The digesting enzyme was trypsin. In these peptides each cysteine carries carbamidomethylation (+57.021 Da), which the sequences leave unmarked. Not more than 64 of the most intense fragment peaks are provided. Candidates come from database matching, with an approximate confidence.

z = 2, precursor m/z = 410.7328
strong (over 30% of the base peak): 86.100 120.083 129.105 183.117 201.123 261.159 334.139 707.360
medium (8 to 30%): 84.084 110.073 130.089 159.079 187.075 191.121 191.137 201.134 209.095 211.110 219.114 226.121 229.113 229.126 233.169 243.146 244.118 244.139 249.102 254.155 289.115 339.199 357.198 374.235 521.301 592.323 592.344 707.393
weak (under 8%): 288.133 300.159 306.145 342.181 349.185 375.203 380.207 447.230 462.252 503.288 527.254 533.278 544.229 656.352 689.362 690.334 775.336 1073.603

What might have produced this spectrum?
{"LDAFLNK": "99%"}

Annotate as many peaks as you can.
immonium F (120.083), y1-17 (130.089), a2 (201.123), b2-18 (211.110), y2-18 (243.146), y2 (261.159), b3 (300.159), int. DAF (334.139), y3 (374.235), int. FLN (375.203), b4 (447.230), y4 (521.301), y5 (592.344), b6-18 (656.352), y6-18 (689.362), y6-17 (690.334), y6 (707.360)

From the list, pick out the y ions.
y2, y3, y4, y5 and y6.

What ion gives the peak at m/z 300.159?
The peak at m/z 300.159 is the ion b3, which here means the first 3 residues (LDA), charge 1+.